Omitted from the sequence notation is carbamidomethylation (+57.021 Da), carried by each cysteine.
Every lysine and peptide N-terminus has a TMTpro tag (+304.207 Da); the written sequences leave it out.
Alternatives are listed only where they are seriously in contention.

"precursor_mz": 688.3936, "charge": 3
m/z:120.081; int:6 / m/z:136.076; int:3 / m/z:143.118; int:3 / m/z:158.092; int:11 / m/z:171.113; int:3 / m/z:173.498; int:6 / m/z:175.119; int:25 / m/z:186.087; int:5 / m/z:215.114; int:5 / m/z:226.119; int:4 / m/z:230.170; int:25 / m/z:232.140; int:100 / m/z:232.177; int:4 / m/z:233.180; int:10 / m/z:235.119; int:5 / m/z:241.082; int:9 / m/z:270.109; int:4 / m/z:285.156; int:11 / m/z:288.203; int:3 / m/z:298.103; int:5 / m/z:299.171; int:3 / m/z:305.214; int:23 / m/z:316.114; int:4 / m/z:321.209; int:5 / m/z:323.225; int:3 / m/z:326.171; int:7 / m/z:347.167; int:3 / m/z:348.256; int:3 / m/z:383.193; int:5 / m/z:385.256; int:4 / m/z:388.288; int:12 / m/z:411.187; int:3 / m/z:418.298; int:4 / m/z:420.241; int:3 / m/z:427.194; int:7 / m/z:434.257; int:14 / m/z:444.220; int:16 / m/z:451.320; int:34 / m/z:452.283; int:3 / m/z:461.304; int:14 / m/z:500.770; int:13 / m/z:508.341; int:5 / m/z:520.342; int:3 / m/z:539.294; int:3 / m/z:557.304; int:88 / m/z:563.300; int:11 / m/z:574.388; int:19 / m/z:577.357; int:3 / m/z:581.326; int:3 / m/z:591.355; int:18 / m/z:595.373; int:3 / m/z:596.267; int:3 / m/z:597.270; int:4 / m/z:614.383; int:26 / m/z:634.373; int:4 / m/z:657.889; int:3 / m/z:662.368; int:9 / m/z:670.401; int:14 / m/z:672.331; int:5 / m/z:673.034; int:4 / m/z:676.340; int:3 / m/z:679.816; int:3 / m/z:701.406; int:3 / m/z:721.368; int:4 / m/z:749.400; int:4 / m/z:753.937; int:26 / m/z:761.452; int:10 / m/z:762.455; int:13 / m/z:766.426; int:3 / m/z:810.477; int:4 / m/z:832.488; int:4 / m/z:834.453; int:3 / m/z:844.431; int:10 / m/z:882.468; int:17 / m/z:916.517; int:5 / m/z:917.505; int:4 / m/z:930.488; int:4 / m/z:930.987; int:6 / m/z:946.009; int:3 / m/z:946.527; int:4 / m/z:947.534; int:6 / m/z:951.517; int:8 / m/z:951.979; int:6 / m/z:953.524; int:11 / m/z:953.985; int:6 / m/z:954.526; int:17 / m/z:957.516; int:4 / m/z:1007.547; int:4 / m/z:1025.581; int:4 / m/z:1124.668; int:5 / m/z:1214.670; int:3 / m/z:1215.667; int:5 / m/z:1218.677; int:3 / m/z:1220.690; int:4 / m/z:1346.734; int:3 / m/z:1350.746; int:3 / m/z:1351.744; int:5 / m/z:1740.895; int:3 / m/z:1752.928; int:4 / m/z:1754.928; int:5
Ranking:
#1 EEVSKPLDIPDGR - 0.99
Chemical formula: C78[13C]14H153N19[15N]4O29; Intensity explained: 47%; Backbone bonds with an ion: 11 of 12; From protein: Glucocorticoid-induced transcript 1 protein (Glcci1, A0A0G2JU60); Species: Rattus norvegicus; Residues the ladder does not order: P6-L7
Assigned peaks: 158.092 y1-NH3; 175.119 y1; 215.114 y2-NH3; 232.140 y2; 270.109 internal PDG; 305.214 intact tag; 326.171 internal PLD; 347.167 y3; 383.193 internal IPDG; 427.194 y4-NH3; 434.257 b1; 444.220 y4; 520.342 internal SK; 539.294 y5-H2O; 557.304 y5; 563.300 b2; 591.355 b5++; 634.373 a3; 657.889 y9++; 662.368 b3; 672.331 y6; 701.406 y10++; 749.400 b4; 753.937 b8++; 810.477 b9++; 882.468 y8; 916.517 b11++

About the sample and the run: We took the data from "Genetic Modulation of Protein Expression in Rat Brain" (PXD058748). Source species: Rattus norvegicus. Sample details: material: whole brain. Digestion enzyme: trypsin. Instrument: Orbitrap Fusion (fragmentation by HCD).